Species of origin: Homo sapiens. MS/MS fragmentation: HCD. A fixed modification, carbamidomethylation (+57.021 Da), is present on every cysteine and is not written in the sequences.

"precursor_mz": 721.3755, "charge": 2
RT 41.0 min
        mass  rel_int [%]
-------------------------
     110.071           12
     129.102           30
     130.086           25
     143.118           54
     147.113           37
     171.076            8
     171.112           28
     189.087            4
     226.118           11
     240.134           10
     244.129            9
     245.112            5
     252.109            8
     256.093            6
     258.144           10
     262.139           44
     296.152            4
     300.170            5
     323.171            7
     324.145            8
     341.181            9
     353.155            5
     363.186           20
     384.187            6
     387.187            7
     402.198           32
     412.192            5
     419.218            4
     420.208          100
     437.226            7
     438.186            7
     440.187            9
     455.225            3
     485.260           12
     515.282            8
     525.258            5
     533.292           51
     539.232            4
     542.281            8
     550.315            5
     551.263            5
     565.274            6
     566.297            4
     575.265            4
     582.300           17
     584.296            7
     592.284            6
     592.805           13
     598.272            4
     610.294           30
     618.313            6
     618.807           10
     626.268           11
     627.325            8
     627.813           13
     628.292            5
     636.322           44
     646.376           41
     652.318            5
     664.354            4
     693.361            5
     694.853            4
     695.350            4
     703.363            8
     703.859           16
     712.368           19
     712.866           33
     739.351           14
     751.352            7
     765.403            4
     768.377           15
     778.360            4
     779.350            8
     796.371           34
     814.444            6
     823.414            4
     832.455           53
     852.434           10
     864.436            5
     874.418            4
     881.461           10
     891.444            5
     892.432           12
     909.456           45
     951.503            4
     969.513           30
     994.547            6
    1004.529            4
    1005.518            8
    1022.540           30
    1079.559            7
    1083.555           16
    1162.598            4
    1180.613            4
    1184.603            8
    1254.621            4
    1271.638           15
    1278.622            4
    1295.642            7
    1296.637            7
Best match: GLSTNHWLIGTDK (confidence 0.99)
Modified residues: none; Formula: C64H100N18O20; Calculated mass: 1440.7361 Da; Mass error: +0.2 ppm; Bonds covered: 11 of 12; Measured neutral mass: 1440.736 Da; Order not fixed by the main ion series: G1-L2
Ions assigned: 420.208 y4, 143.118 a2, 832.455 y7, 533.292 y5, 909.456 b8, 262.139 y2, 636.322 y11^2, 646.376 y6, 147.113 y1, 796.371 b7, 712.866 parent-NH3^2, 402.198 y4-H2O, 1022.540 b9, 610.294 b6, 129.102 y1-H2O, 969.513 y8, 171.112 b2, 130.086 y1-NH3, 363.186 y3, 712.368 parent-H2O^2, 582.300 b11-NH3^2, 1083.555 y9, 1271.638 y11, 768.377 a7, 592.805 y10^2, 627.813 y11-NH3^2, 892.432 b8-NH3, 485.260 y8^2, 110.071 H immonium, 258.144 b3, 240.134 b3-H2O, 881.461 a8, 244.129 y2-H2O, 440.187 internal STNH, 341.181 b4-H2O, 515.282 y5-H2O, 324.145 internal HW, 252.109 internal NH, 171.076 internal ST-H2O, 1005.518 b9-NH3, 1184.603 y10, 542.281 y9^2, 779.350 b7-NH3, 1296.637 b12 iso1, 437.226 internal HWL, 1295.642 b12, 387.187 internal IGTD, 438.186 internal NHW, 584.296 y10-NH3^2, 1079.559 b10, 814.444 y7-H2O, 592.284 b6-H2O, 994.547 a9, 550.315 internal HWLI, 891.444 b8-H2O, 353.155 internal TNH, 300.170 internal WL, 245.112 y2-NH3, 296.152 internal HW-CO, 1180.613 b11, 1004.529 b9-H2O, 778.360 b7-H2O, 189.087 internal ST, 1162.598 b11-H2O, 951.503 y8-H2O, 539.232 internal TNHW